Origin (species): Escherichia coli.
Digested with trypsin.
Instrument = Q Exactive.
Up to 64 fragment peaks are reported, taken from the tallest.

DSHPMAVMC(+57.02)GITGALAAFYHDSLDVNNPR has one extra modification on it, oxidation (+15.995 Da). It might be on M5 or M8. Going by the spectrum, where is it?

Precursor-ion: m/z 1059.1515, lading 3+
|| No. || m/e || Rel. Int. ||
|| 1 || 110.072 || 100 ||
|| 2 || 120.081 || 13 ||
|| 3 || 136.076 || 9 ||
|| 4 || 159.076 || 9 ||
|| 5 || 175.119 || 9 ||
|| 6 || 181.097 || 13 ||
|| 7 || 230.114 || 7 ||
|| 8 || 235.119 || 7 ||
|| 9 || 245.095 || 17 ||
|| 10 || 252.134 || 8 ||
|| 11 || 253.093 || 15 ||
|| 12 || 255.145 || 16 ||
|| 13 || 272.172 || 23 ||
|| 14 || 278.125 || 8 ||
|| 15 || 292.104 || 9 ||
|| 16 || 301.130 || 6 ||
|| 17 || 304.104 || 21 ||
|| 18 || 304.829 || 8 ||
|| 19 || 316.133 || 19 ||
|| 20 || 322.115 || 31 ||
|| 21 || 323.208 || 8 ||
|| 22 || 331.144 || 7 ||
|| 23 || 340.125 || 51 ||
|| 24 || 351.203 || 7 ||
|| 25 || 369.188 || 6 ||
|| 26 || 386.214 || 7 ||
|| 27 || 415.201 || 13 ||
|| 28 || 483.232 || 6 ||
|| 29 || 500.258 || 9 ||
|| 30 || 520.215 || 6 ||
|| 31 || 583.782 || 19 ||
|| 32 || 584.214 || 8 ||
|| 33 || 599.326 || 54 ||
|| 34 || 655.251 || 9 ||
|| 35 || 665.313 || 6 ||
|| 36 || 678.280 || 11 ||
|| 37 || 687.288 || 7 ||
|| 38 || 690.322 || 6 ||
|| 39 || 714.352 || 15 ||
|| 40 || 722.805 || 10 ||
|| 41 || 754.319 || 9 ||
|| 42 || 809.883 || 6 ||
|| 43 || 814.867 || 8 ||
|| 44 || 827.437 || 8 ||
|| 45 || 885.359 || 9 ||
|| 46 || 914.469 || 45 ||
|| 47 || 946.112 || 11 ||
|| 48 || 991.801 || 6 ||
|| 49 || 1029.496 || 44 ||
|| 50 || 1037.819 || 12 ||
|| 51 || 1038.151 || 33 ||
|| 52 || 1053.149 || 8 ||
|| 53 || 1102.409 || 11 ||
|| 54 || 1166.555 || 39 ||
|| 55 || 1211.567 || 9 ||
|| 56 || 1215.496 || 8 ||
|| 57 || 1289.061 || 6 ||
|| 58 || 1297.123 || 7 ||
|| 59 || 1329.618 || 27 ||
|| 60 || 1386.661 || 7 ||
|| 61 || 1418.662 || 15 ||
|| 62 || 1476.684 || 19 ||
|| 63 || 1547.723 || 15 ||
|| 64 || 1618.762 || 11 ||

The modification lies on M5, hence DSHPM(+15.99)AVMC(+57.02)GITGALAAFYHDSLDVNNPR. Putting the modification on M5 matches b6 at 655.251, b7 at 754.319 and y22^2 at 1211.567; putting it on M8 does not.

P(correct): 99%
What each peak is:
m/z 110.07: Imm-H
m/z 599.33: y5
m/z 340.13: b3
m/z 914.47: y8
m/z 1029.50: y9
m/z 1166.56: y10
m/z 1038.15: precursor-64^3 13C
m/z 322.12: b3-18
m/z 1329.62: y11
m/z 272.17: y2
m/z 1476.68: y12
m/z 316.13: internal PM(+15.99)A
m/z 583.78: y10^2
m/z 245.10: internal PM(+15.99)
m/z 255.15: y2-17
m/z 1418.66: y26^2
m/z 253.09: internal HD
m/z 714.35: y6
m/z 1547.72: y13
m/z 120.08: Imm-F
m/z 415.20: internal PM(+15.99)AV
m/z 1037.82: precursor-64^3
m/z 1102.41: b10
m/z 946.11: y26^3
m/z 678.28: b13-18^2
m/z 1618.76: y14
m/z 722.81: b14^2
m/z 500.26: y4
m/z 136.08: Imm-Y
m/z 754.32: b7
m/z 175.12: y1
m/z 159.08: internal TG
m/z 885.36: b8
m/z 655.25: b6
m/z 1211.57: y22^2
m/z 827.44: y7
m/z 814.87: b16^2
m/z 1053.15: precursor-18^3
m/z 1215.50: b11
m/z 584.21: b5
m/z 230.11: internal TGA
m/z 331.14: internal C(+57.02)GI
m/z 235.12: internal HP
m/z 687.29: b13^2
m/z 1386.66: y26-64^2
m/z 386.21: y3
m/z 809.88: y14^2
m/z 1289.06: b24^2
m/z 483.23: y4-17
m/z 369.19: y3-17
m/z 665.31: y11^2
m/z 690.32: b7-64
m/z 991.80: y27^3
m/z 520.22: b5-64
m/z 301.13: internal YH